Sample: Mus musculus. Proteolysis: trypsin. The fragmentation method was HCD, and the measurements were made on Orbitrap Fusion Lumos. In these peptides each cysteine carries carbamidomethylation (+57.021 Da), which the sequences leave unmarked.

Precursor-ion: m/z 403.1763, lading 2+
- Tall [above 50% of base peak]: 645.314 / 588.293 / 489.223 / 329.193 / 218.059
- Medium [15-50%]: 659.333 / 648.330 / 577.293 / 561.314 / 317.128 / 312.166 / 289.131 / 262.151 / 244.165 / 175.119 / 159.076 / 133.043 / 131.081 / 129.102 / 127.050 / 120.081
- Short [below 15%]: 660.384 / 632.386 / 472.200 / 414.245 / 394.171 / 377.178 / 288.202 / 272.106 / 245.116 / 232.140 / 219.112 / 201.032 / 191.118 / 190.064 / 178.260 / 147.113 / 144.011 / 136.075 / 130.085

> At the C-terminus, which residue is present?
Arginine, i.e. R.

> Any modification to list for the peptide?
No reportable modification.

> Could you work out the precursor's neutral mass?
By the relation M = (m/z − 1.00728) × 2, M is 804.338 Da.

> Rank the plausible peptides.
#1 CGVCPGR, 0.99

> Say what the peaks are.
y4 (489.223); y3 (329.193); y6 (645.314); b2 (218.059); y5 (588.293); a1 (133.043); b3 (317.128); y1 (175.119); y3-NH3 (312.166); a3 (289.131); a2 (190.064); y4-NH3 (472.200); parent-H2O^2+ (394.171); y4^2+ (245.116); y2 (232.140)